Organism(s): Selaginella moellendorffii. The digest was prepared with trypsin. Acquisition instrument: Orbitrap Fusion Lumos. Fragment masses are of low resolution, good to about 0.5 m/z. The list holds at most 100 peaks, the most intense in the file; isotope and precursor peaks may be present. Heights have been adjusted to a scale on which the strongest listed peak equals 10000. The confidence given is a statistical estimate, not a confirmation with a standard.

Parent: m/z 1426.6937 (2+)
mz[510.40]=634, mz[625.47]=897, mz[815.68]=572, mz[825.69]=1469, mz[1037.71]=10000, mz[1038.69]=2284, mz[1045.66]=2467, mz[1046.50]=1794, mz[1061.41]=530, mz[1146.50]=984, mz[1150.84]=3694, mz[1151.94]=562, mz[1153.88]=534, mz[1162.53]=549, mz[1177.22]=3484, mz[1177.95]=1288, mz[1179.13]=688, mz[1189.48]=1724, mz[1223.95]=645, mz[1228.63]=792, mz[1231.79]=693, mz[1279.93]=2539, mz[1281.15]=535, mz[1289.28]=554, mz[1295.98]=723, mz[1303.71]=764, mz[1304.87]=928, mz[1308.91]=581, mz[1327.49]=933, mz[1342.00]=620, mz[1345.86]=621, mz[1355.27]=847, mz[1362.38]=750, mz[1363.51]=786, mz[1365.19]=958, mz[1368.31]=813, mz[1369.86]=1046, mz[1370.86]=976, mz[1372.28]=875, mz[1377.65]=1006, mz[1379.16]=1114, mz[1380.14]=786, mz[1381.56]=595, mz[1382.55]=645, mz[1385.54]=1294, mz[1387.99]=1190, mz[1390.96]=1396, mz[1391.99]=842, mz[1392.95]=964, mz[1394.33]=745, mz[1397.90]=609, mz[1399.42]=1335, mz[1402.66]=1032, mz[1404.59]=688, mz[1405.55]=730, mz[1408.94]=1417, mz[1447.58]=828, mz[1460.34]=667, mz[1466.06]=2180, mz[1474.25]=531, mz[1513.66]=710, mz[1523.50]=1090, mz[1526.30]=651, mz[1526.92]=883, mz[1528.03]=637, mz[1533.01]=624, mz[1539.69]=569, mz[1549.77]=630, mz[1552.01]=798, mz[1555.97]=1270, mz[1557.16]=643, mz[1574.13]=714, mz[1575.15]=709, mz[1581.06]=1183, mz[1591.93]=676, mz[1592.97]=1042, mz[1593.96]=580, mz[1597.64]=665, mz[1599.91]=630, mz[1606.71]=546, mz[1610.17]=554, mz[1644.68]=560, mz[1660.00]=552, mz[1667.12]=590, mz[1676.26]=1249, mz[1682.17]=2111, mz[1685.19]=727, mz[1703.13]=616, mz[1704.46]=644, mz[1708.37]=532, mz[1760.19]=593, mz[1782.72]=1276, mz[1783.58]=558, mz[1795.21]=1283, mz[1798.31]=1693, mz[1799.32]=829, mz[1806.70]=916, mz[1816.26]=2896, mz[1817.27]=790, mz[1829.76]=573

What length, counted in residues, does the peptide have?
26 residues.

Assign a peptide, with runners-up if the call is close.
1) FEEGVIGTPQLTDSVELPDTVDFMGR (99%)

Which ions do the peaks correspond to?
| m/z | ion |
|---|---|
| 625.47 | y5 |
| 815.68 | b8-H2O |
| 825.69 | y7 |
| 1037.71 | y9 |
| 1038.69 | y9 iso1 |
| 1061.41 | y19²⁺ |
| 1146.50 | y21²⁺ |
| 1150.84 | y10 |
| 1151.94 | y10 iso1 |
| 1153.88 | b11-H2O |
| 1279.93 | y11 |
| 1379.16 | y12 |
| 1380.14 | y12 iso1 |
| 1387.99 | b13 |
| 1466.06 | y13 |
| 1555.97 | b15-H2O |
| 1574.13 | b15 |
| 1575.15 | b15 iso1 |
| 1581.06 | y14 |
| 1682.17 | y15 |
| 1685.19 | b16-H2O |
| 1703.13 | b16 |
| 1795.21 | y16 |
| 1816.26 | b17 |
| 1817.27 | b17 iso1 |

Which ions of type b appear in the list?
b13, b15, b16 and b17.